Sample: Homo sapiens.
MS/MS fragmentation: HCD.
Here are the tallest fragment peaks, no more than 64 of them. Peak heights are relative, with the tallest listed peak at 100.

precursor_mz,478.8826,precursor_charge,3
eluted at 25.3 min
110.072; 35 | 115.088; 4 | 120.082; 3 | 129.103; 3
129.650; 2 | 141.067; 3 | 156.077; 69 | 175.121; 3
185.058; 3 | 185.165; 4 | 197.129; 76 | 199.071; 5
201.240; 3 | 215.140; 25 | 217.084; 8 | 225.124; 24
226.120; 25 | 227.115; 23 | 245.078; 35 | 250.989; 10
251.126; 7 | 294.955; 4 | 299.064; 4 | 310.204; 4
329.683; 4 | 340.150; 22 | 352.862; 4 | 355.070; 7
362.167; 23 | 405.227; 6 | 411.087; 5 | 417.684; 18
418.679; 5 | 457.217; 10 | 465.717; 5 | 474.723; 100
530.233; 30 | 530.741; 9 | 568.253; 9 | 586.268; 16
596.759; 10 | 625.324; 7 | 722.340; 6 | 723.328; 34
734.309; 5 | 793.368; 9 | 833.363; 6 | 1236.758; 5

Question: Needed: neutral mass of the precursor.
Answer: 1433.626 Da, the result of (m/z minus 1.00728) times 3.

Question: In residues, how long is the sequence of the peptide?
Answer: The peptide is 12 residues long.

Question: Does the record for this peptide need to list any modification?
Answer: None.

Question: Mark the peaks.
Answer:
156.077: y(1)
227.115: y(2)
586.268: y(5)
723.328: y(6)
362.167: y(6)^2+
474.723: y(8)^2+
596.759: y(10)^2+
568.253: y(5)-H2O
417.684: y(7)-NH3^2+
465.717: y(8)-H2O^2+
225.124: b(2)-H2O
340.150: b(3)-H2O
215.140: a(2)
217.084: DE-CO internal
226.120: PQ internal
245.078: DE internal
110.072: immonium H

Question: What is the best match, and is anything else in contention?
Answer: ELDEPQHEMVAH (confidence 0.99)

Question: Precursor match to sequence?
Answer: With a calculated m/z of 478.8821, the error comes to +1.0 ppm.